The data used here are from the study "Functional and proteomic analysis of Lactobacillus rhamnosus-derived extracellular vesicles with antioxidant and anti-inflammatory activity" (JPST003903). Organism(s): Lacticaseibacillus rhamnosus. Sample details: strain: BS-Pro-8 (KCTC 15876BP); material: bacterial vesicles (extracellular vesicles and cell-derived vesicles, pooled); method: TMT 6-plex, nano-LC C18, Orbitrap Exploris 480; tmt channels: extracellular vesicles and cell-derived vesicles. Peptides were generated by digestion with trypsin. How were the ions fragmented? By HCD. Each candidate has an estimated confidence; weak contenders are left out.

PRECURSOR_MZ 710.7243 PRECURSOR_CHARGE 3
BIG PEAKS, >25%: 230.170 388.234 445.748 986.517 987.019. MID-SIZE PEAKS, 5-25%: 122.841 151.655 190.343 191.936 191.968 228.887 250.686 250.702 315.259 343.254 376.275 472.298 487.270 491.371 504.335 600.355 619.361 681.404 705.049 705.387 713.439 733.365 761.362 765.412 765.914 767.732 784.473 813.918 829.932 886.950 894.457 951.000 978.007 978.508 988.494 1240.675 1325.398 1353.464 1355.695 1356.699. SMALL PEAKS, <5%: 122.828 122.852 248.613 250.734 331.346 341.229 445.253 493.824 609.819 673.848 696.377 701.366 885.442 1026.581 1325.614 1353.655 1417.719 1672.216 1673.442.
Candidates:
1. [+229.1629]-LEQLAQNVDDRDQK[+229.1629] [almost certain]
Modified residues: a TMT 6/10/11-plex tag on the N-terminus and a TMT 6/10/11-plex tag on K14
Intensity explained: 45%
Assignments:
376.275,y1 +K[+229.1629]
504.335,y2 +Q
619.361,y3 +D
388.234,y4++ +R
445.748,y5++ +D
609.819,y8++ +NVD
673.848,y9++ +Q
1417.719,y10 +A
765.914,y11++ +L
829.932,y12++ +Q
894.457,y13++ +E
343.254,b1 +[+229.1629]-L
472.298,b2 +E
600.355,b3 +Q
713.439,b4 +L
784.473,b5 +A
1026.581,b7 +QN
1240.675,b9 +VD
1355.695,b10 +D
813.918,b12++ +RD
988.494,y6-NH3
885.442,y13-H2O++
315.259,a1
705.049,precursor-NH3+++
230.170,cleaved tag
705.387,precursor-NH3+++ isotope
1356.699,b10 isotope